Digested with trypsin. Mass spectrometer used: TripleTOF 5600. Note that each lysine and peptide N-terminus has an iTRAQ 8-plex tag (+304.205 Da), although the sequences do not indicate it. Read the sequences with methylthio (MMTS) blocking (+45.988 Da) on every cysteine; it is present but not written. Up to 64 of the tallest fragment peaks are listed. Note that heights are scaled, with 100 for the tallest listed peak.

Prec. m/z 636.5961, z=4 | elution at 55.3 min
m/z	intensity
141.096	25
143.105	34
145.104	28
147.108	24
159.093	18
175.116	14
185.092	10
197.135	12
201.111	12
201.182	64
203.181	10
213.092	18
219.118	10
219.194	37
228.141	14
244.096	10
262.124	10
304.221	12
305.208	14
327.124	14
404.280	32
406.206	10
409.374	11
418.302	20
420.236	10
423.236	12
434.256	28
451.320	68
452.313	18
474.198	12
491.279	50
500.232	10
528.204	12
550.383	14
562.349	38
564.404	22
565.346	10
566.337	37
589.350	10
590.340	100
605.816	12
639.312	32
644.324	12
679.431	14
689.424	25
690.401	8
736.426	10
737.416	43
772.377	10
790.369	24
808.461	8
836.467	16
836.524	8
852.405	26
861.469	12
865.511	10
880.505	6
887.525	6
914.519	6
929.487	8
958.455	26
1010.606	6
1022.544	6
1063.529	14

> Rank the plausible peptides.
EGVFPDNFAVQINELDK
Confidence in the match: 99%

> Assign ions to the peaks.
590.340 b(3), 451.320 y(1), 491.279 b(2), 737.416 b(4), 562.349 a(3), 566.337 y(2), 434.256 b(1), 1063.529 b(7), 679.431 y(3), 474.198 int(FPDN), 808.461 y(4)